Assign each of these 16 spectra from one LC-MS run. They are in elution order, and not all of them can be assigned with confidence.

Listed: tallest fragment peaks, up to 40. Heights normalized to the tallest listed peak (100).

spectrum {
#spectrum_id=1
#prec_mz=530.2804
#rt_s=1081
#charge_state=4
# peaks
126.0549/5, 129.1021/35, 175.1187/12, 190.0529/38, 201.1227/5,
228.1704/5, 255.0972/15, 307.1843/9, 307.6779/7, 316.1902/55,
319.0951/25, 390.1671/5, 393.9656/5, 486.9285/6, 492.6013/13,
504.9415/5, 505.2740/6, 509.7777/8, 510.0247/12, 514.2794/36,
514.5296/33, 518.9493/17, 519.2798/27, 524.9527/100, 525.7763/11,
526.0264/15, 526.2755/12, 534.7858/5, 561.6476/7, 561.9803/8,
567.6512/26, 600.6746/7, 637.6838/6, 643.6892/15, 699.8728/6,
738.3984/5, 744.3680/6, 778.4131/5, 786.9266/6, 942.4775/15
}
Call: no reliable match

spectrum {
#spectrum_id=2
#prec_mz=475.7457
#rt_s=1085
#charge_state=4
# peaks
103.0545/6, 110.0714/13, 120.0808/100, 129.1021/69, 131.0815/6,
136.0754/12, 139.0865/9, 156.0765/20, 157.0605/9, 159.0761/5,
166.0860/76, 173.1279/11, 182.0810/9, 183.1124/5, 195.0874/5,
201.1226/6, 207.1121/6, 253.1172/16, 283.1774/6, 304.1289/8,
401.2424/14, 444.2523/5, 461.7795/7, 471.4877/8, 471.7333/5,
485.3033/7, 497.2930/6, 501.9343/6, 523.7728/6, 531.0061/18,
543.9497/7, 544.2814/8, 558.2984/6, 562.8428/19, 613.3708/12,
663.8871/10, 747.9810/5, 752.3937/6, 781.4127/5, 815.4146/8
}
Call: KNTKKMGVGKASASDGSSF
ID confidence: toss-up
Ions assigned: 120.0808 [immonium F]; 166.0860 [y1+]; 253.1172 [y2+]; 444.2523 [b8++]; 471.4877 [prec-NH3++++]; 501.9343 [b15+++]; 752.3937 [b15++]; 815.4146 [b17-H2O++]

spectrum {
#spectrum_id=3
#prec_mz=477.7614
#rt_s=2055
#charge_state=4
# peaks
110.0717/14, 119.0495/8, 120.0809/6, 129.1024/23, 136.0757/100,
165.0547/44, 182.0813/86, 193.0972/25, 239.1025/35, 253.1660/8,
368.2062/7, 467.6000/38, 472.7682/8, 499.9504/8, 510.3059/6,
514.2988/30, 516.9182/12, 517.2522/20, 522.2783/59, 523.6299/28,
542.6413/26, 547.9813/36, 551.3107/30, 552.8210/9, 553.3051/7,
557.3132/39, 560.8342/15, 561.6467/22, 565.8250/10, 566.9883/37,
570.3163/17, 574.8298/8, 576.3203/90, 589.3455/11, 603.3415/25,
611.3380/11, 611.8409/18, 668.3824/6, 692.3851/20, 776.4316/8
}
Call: LRHDGRLVARPEPATGY
ID confidence: very likely
Mods: none; Formula: C83H134N28O24; Calculated monoisotopic mass: 1907.0126 Da; Bond coverage: 7 of 16
Ions assigned: 110.0717 [immonium H]; 136.0757 [immonium Y]; 182.0813 [y1+]; 239.1025 [y2+]; 253.1660 [b2-NH3+]; 368.2062 [b6++]; 467.6000 [b12+++]; 499.9504 [b13+++]; 522.2783 [b4+]; 523.6299 [b14+++]; 557.3132 [b15+++]; 576.3203 [b16+++]; 692.3851 [b12-NH3++]; 776.4316 [b14-NH3++]

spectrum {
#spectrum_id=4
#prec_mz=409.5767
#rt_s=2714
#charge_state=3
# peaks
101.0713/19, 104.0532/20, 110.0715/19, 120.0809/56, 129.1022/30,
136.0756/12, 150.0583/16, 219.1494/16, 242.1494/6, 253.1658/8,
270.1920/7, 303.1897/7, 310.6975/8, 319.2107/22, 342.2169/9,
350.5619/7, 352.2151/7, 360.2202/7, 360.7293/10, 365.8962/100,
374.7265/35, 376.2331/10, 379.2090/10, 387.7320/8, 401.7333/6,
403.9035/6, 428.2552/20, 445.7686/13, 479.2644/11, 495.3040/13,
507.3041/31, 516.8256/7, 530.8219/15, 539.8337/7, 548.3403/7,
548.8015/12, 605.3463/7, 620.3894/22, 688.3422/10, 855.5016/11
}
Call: LRLRPDRVAM
ID confidence: likely
Ions assigned: 104.0532 [immonium M]; 150.0583 [y1+]; 253.1658 [b2-NH3+]; 270.1920 [b2+]; 376.2331 [b6++]; 403.9035 [prec-NH3+++]; 445.7686 [b7-NH3++]; 479.2644 [y8++]; 495.3040 [b8-NH3++]; 530.8219 [b9-NH3++]; 548.8015 [y9-NH3++]; 688.3422 [y6+]

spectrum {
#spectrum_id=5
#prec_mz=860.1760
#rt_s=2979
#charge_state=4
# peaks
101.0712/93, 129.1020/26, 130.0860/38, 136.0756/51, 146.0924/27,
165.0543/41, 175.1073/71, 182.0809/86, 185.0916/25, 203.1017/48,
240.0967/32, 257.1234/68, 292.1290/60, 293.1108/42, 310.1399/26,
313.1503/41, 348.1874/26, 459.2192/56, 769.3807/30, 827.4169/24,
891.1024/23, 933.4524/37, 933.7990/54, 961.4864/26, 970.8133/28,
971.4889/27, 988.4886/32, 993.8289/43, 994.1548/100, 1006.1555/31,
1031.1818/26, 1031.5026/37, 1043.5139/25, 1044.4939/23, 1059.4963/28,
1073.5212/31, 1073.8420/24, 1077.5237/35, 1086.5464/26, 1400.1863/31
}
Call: TTQQPQSGTLKDPDSSKTPPQRPPPQGC[Carbamidomethyl]LQY
ID confidence: toss-up
Ions assigned: 101.0712 [immonium Q]; 136.0756 [immonium Y]; 175.1073 [a2+]; 182.0809 [y1+]; 185.0916 [b2-H2O+]; 203.1017 [b2+]; 292.1290 [y2-H2O+]; 293.1108 [y2-NH3+]; 310.1399 [y2+]; 313.1503 [b3-H2O+]; 459.2192 [b4+]; 769.3807 [y13++]; 961.4864 [y26+++]; 993.8289 [y27+++]; 994.1548 [y27+++ isotope]; 1043.5139 [b29+++]; 1059.4963 [y9+]

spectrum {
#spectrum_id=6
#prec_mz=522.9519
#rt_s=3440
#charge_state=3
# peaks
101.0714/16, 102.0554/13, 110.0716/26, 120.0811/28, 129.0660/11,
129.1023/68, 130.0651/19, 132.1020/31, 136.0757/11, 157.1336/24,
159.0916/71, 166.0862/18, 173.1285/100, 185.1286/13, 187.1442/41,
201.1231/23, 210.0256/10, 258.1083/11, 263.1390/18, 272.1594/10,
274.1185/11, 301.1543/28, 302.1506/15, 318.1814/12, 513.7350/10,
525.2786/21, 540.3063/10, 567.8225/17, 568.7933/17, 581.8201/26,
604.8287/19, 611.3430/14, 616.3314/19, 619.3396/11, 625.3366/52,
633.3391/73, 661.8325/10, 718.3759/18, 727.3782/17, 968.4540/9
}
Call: LAQEKRGEHLSWL
ID confidence: very likely
Mods: none; Formula: C70H111N21O20; Calculated monoisotopic mass: 1565.8314 Da; Bond coverage: 6 of 12
Ions assigned: 101.0714 [immonium Q]; 102.0554 [immonium E]; 110.0716 [immonium H]; 132.1020 [y1+]; 157.1336 [a2+]; 159.0916 [immonium W]; 185.1286 [b2+]; 318.1814 [y2+]; 525.2786 [b9++]; 581.8201 [b10++]; 616.3314 [b11-H2O++]; 625.3366 [b11++]; 718.3759 [b12++]; 727.3782 [y12++]

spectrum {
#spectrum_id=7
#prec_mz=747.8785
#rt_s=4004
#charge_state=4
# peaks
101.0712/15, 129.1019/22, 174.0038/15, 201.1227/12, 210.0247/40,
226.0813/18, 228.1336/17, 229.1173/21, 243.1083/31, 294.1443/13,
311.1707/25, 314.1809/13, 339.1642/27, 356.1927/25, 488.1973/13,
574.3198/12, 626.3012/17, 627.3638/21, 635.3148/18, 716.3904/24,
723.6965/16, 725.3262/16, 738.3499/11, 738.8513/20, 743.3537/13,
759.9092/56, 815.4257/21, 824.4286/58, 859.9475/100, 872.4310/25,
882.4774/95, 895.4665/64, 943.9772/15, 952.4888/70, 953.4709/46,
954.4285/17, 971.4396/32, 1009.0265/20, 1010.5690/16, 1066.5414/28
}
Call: unidentified

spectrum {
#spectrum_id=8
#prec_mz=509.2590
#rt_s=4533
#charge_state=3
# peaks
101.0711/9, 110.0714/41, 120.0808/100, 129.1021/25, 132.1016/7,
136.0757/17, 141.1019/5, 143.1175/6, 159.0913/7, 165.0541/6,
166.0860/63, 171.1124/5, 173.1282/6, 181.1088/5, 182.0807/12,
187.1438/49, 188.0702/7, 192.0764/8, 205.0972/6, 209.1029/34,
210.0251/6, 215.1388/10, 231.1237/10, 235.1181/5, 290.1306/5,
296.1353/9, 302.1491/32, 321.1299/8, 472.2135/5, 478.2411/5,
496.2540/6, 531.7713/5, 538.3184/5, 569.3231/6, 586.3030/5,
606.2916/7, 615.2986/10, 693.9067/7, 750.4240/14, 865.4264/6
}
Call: AHSLSPTLEHSSLF
ID confidence: very likely
Mods: none; Formula: C68H104N18O22; Calculated monoisotopic mass: 1524.7573 Da; Bond coverage: 4 of 13
Ions assigned: 110.0714 [immonium H]; 120.0808 [immonium F]; 166.0860 [y1+]; 181.1088 [a2+]; 187.1438 [int TL-CO]; 209.1029 [b2+]; 215.1388 [int TL]; 296.1353 [b3+]; 478.2411 [b5-H2O+]; 496.2540 [b5+]; 615.2986 [b12-H2O++]

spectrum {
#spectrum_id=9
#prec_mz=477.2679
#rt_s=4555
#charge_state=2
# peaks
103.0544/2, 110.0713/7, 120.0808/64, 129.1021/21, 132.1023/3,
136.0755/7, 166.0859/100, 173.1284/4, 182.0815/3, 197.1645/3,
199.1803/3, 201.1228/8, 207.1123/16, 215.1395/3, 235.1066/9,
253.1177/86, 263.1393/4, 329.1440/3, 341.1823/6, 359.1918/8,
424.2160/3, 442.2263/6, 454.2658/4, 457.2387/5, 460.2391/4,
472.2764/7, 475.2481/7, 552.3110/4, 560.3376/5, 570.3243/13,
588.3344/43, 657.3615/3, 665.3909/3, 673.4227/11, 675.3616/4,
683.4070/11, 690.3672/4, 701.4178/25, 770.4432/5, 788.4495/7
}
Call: KTSGTLISF
ID confidence: very likely
Mods: none; Formula: C43H72N10O14; Calculated monoisotopic mass: 952.5229 Da; Bond coverage: 4 of 8
Ions assigned: 120.0808 [immonium F]; 166.0859 [y1+]; 173.1284 [int IS-CO]; 201.1228 [int IS]; 215.1395 [int TL]; 235.1066 [y2-H2O+]; 253.1177 [y2+]; 359.1918 [int SGTL]; 457.2387 [b5-H2O+]; 475.2481 [b5+]; 560.3376 [a6+]; 570.3243 [b6-H2O+]; 588.3344 [b6+]; 673.4227 [a7+]; 683.4070 [b7-H2O+]; 701.4178 [b7+]; 770.4432 [b8-H2O+]; 788.4495 [b8+]

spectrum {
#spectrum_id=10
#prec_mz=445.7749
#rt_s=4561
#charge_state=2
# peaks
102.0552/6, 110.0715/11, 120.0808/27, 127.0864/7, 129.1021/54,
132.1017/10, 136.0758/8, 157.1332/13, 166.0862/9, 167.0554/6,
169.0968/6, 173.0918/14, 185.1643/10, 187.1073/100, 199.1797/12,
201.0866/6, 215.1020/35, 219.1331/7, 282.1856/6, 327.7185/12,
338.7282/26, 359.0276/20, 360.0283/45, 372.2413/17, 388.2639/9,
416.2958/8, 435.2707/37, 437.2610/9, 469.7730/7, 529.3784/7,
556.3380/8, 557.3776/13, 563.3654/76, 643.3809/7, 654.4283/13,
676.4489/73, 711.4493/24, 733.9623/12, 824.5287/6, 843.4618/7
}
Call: DVIKIRF
ID confidence: very likely
Mods: none; Formula: C42H71N11O10; Calculated monoisotopic mass: 889.5385 Da; Bond coverage: 5 of 6
Ions assigned: 120.0808 [immonium F]; 166.0862 [y1+]; 187.1073 [a2+]; 215.1020 [b2+]; 282.1856 [y4++]; 338.7282 [y5++]; 388.2639 [y6++]; 435.2707 [y3+]; 437.2610 [prec-NH3++]; 563.3654 [y4+]; 676.4489 [y5+]

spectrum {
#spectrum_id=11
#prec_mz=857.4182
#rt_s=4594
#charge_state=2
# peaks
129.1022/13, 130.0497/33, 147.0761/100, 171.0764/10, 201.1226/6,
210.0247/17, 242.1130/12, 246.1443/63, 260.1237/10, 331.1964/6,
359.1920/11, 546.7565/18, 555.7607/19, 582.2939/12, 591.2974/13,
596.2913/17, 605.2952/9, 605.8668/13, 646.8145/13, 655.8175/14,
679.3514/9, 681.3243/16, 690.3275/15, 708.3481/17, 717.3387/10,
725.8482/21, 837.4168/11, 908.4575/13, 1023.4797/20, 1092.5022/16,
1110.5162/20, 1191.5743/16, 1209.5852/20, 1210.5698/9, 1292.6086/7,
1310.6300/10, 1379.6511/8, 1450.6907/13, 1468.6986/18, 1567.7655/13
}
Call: no reliable match

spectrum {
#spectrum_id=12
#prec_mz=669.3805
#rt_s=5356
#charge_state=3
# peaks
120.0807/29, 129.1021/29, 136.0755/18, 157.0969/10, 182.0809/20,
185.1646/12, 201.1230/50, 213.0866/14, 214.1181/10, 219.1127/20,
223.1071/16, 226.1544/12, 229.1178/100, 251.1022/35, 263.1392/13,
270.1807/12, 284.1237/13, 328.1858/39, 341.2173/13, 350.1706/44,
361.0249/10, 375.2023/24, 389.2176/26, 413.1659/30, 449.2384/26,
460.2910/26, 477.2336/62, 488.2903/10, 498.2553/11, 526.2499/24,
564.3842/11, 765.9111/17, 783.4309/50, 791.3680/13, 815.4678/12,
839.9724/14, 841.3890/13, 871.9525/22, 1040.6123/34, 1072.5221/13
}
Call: VEVLPADEIPKPIKPPTY
ID confidence: very likely
Mods: none; Formula: C95H152N20O27; Calculated monoisotopic mass: 2005.1136 Da; Bond coverage: 7 of 17
Ions assigned: 136.0755 [immonium Y]; 182.0809 [y1+]; 201.1230 [a2+]; 226.1544 [int PK]; 229.1178 [b2+]; 284.1237 [int PAD]; 328.1858 [b3+]; 413.1659 [int PADE]; 477.2336 [y4+]; 526.2499 [int PADEI]; 564.3842 [int PKPIK]; 783.4309 [y14++]; 815.4678 [y7+]; 839.9724 [y15++]; 1040.6123 [y9+]

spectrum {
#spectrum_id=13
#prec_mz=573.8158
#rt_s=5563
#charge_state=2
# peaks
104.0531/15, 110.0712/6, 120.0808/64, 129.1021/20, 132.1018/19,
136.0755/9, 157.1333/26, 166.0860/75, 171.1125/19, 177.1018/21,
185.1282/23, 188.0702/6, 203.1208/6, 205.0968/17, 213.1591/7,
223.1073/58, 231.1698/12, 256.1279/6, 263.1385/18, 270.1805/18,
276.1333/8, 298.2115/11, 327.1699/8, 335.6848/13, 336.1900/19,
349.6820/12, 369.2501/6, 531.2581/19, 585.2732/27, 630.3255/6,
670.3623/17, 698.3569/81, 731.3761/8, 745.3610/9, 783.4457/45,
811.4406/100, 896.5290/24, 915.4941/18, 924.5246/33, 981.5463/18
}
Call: RQGENLILGF
ID confidence: very likely
Mods: none; Formula: C51H83N15O15; Calculated monoisotopic mass: 1145.6193 Da; Bond coverage: 5 of 9
Ions assigned: 120.0808 [immonium F]; 166.0860 [y1+]; 171.1125 [int LG]; 205.0968 [y2-H2O+]; 223.1073 [y2+]; 336.1900 [y3+]; 349.6820 [b6++]; 585.2732 [b5+]; 670.3623 [a6+]; 698.3569 [b6+]; 783.4457 [a7+]; 811.4406 [b7+]; 896.5290 [a8+]; 924.5246 [b8+]; 981.5463 [b9+]

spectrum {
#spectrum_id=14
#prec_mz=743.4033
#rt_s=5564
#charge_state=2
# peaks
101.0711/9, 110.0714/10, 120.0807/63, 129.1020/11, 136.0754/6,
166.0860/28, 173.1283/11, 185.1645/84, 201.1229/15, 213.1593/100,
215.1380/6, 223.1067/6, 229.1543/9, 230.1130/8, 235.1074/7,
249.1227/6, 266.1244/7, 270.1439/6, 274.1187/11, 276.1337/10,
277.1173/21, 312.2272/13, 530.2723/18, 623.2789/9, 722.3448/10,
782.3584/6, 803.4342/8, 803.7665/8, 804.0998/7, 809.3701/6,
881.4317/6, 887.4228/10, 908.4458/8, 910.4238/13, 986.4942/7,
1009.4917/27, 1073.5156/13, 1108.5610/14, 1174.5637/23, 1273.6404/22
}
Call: IVVTSVDLEHQVF
ID confidence: very likely
Mods: none; Formula: C68H108N16O21; Calculated monoisotopic mass: 1484.7875 Da; Bond coverage: 7 of 12
Ions assigned: 101.0711 [immonium Q]; 110.0714 [immonium H]; 120.0807 [immonium F]; 166.0860 [y1+]; 173.1283 [int VT-CO]; 185.1645 [a2+]; 201.1229 [int VT]; 213.1593 [b2+]; 266.1244 [int HQ]; 312.2272 [b3+]; 530.2723 [y4+]; 887.4228 [y7+]; 986.4942 [y8+]; 1073.5156 [y9+]; 1174.5637 [y10+]; 1273.6404 [y11+]

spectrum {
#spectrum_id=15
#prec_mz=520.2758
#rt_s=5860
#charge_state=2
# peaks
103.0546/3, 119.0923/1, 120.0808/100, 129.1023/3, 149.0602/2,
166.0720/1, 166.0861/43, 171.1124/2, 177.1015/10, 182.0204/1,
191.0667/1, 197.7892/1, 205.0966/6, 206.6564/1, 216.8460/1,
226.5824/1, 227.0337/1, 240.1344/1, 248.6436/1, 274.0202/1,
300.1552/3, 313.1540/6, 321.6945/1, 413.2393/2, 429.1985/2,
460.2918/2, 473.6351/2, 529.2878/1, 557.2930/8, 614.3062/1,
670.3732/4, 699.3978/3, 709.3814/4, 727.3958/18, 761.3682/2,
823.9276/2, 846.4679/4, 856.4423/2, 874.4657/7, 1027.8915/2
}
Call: KEEGLLGFF
ID confidence: very likely
Mods: none; Formula: C50H74N10O14; Calculated monoisotopic mass: 1038.5386 Da; Bond coverage: 4 of 8
Ions assigned: 120.0808 [immonium F]; 166.0861 [y1+]; 171.1124 [int GL]; 177.1015 [int GF-CO]; 205.0966 [int GF]; 240.1344 [b2-H2O+]; 300.1552 [int EGL]; 313.1540 [y2+]; 413.2393 [int EGLL]; 429.1985 [int EEGL]; 557.2930 [b5+]; 670.3732 [b6+]; 699.3978 [a7+]; 709.3814 [b7-H2O+]; 727.3958 [b7+]; 846.4679 [a8+]; 874.4657 [b8+]

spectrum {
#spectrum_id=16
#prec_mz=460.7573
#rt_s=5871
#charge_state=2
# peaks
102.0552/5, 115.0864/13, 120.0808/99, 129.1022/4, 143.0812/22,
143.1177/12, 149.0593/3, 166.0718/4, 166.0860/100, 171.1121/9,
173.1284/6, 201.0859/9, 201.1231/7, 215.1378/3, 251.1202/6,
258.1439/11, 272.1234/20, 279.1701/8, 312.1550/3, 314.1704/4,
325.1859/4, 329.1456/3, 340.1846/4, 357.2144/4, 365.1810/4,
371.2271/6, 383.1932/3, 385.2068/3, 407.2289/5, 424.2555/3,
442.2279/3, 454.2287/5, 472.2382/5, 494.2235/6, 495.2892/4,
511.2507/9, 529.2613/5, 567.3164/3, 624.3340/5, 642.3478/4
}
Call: AAEISIGLF
ID confidence: very likely
Mods: none; Formula: C43H69N9O13; Calculated monoisotopic mass: 919.5015 Da; Bond coverage: 6 of 8
Ions assigned: 102.0552 [immonium E]; 115.0864 [a2+]; 120.0808 [immonium F]; 143.0812 [b2+]; 143.1177 [int IG-CO]; 166.0860 [y1+]; 171.1121 [int IG]; 173.1284 [int IS-CO]; 201.0859 [int AE]; 201.1231 [int IS]; 258.1439 [int SIG]; 272.1234 [b3+]; 279.1701 [y2+]; 314.1704 [int AEI]; 357.2144 [a4+]; 371.2271 [int ISIG]; 385.2068 [b4+]; 454.2287 [b5-H2O+]; 472.2382 [b5+]; 567.3164 [b6-H2O+]; 624.3340 [b7-H2O+]; 642.3478 [b7+]

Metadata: organism=Homo sapiens. Sample details: material: prefrontal cortex, sarkosyl-insoluble filament extract; clinical group: FTLD-TDP type C; extract: sarkosyl-insoluble, chymotrypsin digest; fraction: 4. The sample was digested using chymotrypsin. The fragmentation method was HCD, and the measurements were made on Q Exactive Plus.